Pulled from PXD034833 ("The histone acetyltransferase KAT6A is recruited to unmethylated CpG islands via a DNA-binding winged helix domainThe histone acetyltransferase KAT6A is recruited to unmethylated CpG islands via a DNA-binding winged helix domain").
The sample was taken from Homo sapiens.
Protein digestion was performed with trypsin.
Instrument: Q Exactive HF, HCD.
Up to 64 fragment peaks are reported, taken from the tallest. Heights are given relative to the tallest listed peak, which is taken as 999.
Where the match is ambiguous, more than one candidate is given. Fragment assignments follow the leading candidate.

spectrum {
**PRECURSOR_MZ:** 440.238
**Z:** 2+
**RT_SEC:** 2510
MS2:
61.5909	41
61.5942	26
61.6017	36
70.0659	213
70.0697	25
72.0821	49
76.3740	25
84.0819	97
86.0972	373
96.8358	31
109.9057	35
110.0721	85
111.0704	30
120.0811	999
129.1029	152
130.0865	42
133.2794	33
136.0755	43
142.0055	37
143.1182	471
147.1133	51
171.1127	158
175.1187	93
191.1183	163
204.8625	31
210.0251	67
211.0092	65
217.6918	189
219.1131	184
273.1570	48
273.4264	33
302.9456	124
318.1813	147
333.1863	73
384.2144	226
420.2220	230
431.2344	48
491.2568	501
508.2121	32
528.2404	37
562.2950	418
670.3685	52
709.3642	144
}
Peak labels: [(86.0972, "imm L/I"), (120.0811, "imm F"), (143.1182, "a2"), (171.1127, "b2"), (175.1187, "y1"), (191.1183, "FA-CO internal"), (219.1131, "FA internal"), (318.1813, "b3"), (333.1863, "y3"), (420.2220, "y4"), (431.2344, "precursor-H2O(2+)"), (491.2568, "y5"), (562.2950, "y6"), (709.3642, "y7")]
Best candidate: GLFAASGTR, 99%
PTMs: none | Molecular formula: C38H62N12O12 | Calculated mass: 878.4610 Da | Share of listed intensity explained: 67% | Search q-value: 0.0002 | Protein: E3 ubiquitin-protein ligase RLIM (RLIM, Q9NVW2) | Residues: 284-292 | Measured neutral mass: 878.461 Da